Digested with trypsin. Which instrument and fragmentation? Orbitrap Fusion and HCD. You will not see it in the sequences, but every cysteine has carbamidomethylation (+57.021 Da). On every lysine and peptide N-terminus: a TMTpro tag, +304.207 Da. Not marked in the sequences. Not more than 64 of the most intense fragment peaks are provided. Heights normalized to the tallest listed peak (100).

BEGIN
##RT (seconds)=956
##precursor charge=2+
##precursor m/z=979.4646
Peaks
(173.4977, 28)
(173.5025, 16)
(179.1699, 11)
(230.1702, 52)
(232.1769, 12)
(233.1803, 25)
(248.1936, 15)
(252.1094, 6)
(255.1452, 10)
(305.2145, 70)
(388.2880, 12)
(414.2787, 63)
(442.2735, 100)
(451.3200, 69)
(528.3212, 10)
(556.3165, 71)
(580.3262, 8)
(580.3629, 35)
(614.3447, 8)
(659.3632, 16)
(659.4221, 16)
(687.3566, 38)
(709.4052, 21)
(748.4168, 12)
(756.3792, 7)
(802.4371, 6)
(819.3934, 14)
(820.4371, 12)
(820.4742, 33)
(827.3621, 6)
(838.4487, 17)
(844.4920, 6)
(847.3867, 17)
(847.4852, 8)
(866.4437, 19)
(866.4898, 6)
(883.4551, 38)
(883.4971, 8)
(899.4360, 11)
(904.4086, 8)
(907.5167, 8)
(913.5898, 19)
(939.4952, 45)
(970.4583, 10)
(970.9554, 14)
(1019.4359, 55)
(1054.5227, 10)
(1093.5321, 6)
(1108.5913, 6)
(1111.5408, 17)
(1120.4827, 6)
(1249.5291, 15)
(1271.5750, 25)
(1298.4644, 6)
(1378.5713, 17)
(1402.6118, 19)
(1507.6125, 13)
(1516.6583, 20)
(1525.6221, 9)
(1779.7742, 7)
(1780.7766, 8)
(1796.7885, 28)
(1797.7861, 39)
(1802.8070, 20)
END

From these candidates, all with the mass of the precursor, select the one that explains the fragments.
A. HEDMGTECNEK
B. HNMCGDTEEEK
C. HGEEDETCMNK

The answer is B. The b and y ion matches total 6 for A, 20 for B and 4 for C.

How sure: high, 99%
Assigned peaks: 442.2735 b1, 556.3165 b2, 305.2145 whole tag, 451.3200 y1, 414.2787 a1, 1019.4359 b6, 939.4952 y5, 687.3566 b3, 580.3629 y2, 1271.5750 y8, 709.4052 y3, 1516.6583 y10, 1402.6118 y9, 1378.5713 b9, 847.3867 b4, 838.4487 y4, 1111.5408 y7, 659.3632 a3, 1249.5291 b8, 819.3934 a4, 970.9554 parent-NH3(2+), 1507.6125 b10, 820.4371 y4-H2O, 528.3212 a2, 970.4583 parent-H2O(2+), 1054.5227 y6, 904.4086 b5, 1120.4827 b7, 1093.5321 y7-H2O